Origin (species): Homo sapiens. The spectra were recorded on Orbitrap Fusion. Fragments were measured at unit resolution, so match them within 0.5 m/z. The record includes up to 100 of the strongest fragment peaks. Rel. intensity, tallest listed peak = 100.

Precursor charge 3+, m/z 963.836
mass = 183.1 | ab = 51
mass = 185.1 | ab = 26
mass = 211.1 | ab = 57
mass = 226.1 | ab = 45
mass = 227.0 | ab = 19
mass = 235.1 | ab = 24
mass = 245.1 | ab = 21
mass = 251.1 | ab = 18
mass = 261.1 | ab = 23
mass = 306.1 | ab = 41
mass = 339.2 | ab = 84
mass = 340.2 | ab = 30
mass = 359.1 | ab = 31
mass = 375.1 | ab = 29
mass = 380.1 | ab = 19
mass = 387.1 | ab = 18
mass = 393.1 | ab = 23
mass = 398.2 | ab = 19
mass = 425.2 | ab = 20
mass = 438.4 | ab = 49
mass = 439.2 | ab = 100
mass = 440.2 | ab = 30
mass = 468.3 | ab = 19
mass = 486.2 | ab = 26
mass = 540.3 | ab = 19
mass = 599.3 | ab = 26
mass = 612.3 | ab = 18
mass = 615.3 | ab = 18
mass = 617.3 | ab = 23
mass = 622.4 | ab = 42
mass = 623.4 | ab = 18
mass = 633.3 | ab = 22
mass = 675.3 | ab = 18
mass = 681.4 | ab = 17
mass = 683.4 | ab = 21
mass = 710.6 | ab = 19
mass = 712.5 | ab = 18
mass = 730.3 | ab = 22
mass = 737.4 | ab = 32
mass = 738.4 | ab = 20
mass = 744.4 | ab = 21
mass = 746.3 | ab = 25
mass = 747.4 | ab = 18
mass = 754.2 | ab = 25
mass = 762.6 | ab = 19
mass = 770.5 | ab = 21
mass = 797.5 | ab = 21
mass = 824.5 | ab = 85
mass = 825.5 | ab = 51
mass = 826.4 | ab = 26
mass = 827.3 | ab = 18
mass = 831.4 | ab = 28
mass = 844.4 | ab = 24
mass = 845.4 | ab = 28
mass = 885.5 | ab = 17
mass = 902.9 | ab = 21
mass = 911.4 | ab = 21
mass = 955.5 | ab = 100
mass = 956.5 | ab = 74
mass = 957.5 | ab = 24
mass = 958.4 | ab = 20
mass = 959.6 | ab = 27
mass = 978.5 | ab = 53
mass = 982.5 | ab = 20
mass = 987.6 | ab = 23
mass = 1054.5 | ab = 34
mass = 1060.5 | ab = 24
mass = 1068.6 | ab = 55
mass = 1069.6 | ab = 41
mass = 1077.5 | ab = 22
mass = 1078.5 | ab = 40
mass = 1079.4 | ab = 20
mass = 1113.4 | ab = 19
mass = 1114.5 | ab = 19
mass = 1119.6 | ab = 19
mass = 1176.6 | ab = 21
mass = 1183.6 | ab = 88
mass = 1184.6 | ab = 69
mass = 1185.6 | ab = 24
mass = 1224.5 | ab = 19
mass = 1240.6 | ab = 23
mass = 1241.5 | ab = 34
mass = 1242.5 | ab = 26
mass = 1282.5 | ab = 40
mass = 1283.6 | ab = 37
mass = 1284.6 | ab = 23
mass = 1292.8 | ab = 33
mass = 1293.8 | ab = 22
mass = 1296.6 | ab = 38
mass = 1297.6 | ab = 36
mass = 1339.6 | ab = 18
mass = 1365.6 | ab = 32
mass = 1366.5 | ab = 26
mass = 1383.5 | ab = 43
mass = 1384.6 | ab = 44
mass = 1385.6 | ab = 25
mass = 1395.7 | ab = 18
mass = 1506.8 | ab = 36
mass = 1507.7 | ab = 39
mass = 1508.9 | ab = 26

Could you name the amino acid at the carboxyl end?
K, lysine.

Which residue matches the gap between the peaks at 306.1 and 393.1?
The interval measures 87.0 and matches serine (S), residue mass 87.0.

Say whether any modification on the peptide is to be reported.
Yes, list a heavy SILAC label on K26.

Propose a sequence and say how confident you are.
{"AAYSFYNVHTQTPLLDLMSDALVLAK(+8.01)": "99%"}

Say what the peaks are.
226.1 is y2; 339.2 is y3; 438.4 is y4; 622.4 is y6; 737.4 is y7; 824.5 is y8; 955.5 is y9; 1068.6 is y10; 1183.6 is y11; 1296.6 is y12; 1506.8 is y14; 754.2 is y14++; 987.6 is y18++; 1292.8 is y23++; 306.1 is b3; 393.1 is b4; 540.3 is b5; 1282.5 is b11; 1383.5 is b12; 797.5 is b14++; 911.4 is b16++; 1077.5 is b19++; 375.1 is b4-H2O; 1365.6 is b12-H2O; 675.3 is a6; 623.4 is y6 M+1; 738.4 is y7 M+1; 825.5 is y8 M+1; 956.5 is y9 M+1; 1069.6 is y10 M+1; 1184.6 is y11 M+1; 1283.6 is b11 M+1; 1297.6 is y12 M+1; 1384.6 is b12 M+1; 1507.7 is y14 M+1

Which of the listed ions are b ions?
b3, b4, b5, b11, b12, b14, b16 and b19.

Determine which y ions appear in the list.
y2, y3, y4, y6, y7, y8, y9, y10, y11, y12, y14, y18 and y23.

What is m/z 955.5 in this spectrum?
At m/z 955.5 the ion is y9, which denotes the last 9 residues (MSDALVLAK), charge 1+.